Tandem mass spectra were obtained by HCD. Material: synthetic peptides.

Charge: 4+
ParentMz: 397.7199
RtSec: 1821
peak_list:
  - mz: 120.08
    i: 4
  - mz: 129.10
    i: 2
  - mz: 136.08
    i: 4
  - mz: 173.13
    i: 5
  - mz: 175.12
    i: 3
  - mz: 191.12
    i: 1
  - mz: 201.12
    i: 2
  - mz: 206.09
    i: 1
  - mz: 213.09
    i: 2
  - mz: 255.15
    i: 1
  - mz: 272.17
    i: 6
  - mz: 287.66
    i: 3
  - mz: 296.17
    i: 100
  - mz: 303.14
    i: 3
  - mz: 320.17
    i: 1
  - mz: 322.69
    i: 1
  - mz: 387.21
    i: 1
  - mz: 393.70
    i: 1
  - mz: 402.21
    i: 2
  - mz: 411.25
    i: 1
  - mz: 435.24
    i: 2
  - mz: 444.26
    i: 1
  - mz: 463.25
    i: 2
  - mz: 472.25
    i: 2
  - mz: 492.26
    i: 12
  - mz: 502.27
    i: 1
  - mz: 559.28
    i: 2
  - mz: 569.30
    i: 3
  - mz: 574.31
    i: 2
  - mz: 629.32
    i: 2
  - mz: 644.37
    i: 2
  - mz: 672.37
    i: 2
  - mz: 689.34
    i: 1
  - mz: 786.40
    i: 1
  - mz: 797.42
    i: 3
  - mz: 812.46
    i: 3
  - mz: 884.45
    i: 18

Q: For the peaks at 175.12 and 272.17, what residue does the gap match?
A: Subtraction gives 97.05, which matches the residue mass of proline (P) (97.05).

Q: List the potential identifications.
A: ISLDRSIPDYRPR, probability 99%

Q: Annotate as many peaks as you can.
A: 175.12 y1 +R, 272.17 y2 +P, 296.17 y4²⁺ +YR, 402.21 y6²⁺ +PD, 502.27 y8²⁺ +SI, 387.21 y9³⁺ +R, 463.25 y11³⁺ +LD, 492.26 y12³⁺ +S, 201.12 b2 +IS, 672.37 b6, 255.15 y2-NH3, 411.25 y3-NH3, 574.31 y4-NH3, 287.66 y4-NH3²⁺, 689.34 y5-NH3, 393.70 y6-NH3²⁺, 629.32 y10-NH3²⁺, 173.13 a2, 644.37 a6, 213.09 PD internal, 320.17 YR internal, 472.25 SLDR internal, 136.08 Imm-Y

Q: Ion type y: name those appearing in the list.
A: y1, y2, y4, y6, y8, y9, y11 and y12.

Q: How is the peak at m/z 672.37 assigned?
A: m/z 672.37 represents b6, namely the first 6 residues (ISLDRS), charge 1+.

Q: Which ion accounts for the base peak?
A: m/z 296.17 is identified as y4²⁺, representing the last 4 residues (YRPR), charge 2+.